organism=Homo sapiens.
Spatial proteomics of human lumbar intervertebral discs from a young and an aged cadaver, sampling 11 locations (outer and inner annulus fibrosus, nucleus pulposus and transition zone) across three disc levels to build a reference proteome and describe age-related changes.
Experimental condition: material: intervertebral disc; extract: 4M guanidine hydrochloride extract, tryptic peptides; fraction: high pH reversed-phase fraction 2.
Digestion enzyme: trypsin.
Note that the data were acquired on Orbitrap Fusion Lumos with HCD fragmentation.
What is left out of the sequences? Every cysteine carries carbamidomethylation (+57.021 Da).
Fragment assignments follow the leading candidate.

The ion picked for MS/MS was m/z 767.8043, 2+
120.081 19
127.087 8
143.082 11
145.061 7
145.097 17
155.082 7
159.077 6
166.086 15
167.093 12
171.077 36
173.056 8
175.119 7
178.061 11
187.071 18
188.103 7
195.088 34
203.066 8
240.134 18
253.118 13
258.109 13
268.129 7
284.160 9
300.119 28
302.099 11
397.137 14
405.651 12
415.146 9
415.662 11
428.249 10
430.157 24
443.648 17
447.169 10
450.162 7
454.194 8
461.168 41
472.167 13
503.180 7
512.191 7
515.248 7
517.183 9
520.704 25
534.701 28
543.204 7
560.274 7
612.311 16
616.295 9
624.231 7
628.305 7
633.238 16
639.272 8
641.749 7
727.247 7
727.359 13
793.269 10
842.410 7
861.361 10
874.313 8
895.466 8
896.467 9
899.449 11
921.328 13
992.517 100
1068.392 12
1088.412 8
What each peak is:
| m/z | ion |
|---|---|
| 120.081 | imm(F) |
| 166.086 | y1+ |
| 167.093 | a2+ |
| 195.088 | b2+ |
| 253.118 | y2+ |
| 302.099 | GED internal |
| 397.137 | b7++ |
| 461.168 | b8++ |
| 534.701 | b9++ |
| 633.238 | b6+ |
| 641.749 | b11++ |
| 793.269 | b7+ |
| 921.328 | b8+ |
| 1068.392 | b9+ |
Peptide matches:
#1 GHGEDHCQFVDSF, 99%
Modified residues: only the fixed ones | Molecular formula: C65H87N19O23S | Monoisotopic mass: 1533.5943 Da | Error: -0.2 ppm | Share of listed intensity explained: 28% | Backbone bonds with an ion: 7 of 12 | From protein: Target of Nesh-SH3 (ABI3BP, Q7Z7G0) | Residues: 1000-1012 | Organism: Homo sapiens | Neutral mass: 1533.594 Da | Cleavage: one end was not made by the enzyme